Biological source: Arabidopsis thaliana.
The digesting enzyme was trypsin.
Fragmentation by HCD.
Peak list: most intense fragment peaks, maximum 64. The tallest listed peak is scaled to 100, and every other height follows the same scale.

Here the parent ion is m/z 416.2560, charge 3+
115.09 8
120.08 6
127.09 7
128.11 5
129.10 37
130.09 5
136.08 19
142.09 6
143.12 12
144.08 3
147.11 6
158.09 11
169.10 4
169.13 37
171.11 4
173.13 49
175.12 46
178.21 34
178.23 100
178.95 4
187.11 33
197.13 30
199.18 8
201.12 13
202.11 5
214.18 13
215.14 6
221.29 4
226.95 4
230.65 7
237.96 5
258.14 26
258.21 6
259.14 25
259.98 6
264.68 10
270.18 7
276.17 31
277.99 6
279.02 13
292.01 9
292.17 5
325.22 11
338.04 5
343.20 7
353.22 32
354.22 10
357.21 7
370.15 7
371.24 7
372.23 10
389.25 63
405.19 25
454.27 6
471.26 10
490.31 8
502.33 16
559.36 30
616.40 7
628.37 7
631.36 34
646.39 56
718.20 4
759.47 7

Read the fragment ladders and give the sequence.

The 3+ precursor at m/z 416.2560 corresponds to a neutral mass of 1245.746 Da.

y-ion series, C-terminus onward, starting at 19.018 (water plus a proton):
y1 175.12: +156.10 = R
y2 276.17: +101.05 = T
y3 389.25: +113.08 = L/I
y4 502.33: +113.08 = L/I
y5 559.36: +57.03 = G
y6 646.39: +87.03 = S
y7 759.47: +113.08 = L/I
Step from the last y ion to MH+: 487.28 = an open gap

What the steps support is [487.28]LSGLLTR; they leave the rest open. L = Leu or Ile.

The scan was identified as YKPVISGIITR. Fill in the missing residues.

Gap 487.28 -> YKPV (487.279)
The peptide's calculated mass is 1245.745 Da.

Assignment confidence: 99%
Marked peaks: y3 389.25; y6 646.39; y1 175.12; y2 276.17; y5 559.36; int ISG 258.14; y2-NH3 259.14; imm. Y 136.08; y4 502.33; y1-NH3 158.09; int KPV 325.22; y3-NH3 372.23; b4-NH3 471.26; y6-H2O 628.37; y7 759.47; int VISG 357.21; y3-H2O 371.24; int PVISG 454.27; b2 292.17